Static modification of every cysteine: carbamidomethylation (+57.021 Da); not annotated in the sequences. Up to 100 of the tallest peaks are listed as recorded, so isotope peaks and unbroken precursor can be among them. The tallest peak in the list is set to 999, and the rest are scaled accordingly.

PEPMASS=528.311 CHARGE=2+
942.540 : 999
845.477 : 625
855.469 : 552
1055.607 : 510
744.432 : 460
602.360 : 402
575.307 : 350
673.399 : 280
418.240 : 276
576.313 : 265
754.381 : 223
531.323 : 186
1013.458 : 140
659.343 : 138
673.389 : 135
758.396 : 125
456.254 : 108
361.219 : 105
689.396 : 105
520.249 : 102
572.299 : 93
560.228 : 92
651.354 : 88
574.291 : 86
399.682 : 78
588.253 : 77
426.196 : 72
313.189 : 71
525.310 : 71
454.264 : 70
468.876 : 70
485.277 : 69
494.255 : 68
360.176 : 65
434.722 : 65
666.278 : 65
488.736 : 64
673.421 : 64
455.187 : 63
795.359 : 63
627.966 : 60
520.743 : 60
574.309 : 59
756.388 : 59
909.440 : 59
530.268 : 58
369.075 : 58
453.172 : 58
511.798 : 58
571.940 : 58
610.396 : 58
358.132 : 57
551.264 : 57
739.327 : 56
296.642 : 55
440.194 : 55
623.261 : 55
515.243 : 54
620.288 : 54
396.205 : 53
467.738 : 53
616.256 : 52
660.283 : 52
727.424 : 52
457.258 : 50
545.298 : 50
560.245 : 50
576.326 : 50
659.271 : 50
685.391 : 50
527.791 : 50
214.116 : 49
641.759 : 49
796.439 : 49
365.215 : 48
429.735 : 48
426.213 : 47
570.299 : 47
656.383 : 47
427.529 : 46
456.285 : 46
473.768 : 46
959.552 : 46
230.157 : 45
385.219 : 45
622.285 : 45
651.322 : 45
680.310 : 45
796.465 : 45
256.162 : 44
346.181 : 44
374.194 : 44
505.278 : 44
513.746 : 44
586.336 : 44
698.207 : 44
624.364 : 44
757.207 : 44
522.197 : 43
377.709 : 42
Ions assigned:
942.540,y10
845.477,y9
744.432,y8
602.360,y6
673.399,y7
418.240,y4
531.323,y5
361.219,y3
313.189,int(AALG)
525.310,b6
454.264,b5
214.116,int(AAA)
365.215,b4-H2O
Matches: {"IPTAAALGVSR": "almost certain"}
Calculated mass: 1054.6135 Da | Share of listed intensity explained: 34% | Bonds covered: 8 of 10 | Protein: Transcriptional regulator vanR (vanR, A0A0H3C9V9) | Protein positions: 34-44 | Organism: Caulobacter vibrioides | Measured neutral mass: 1054.607 Da | Order taken from the database: V9-R11

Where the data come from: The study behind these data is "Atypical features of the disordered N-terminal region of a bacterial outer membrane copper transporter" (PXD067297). organism=Caulobacter vibrioides NA1000. Recorded for this sample: strain: NA1000; medium: PYE. Protease used: trypsin. MS/MS acquired on timsTOF Pro.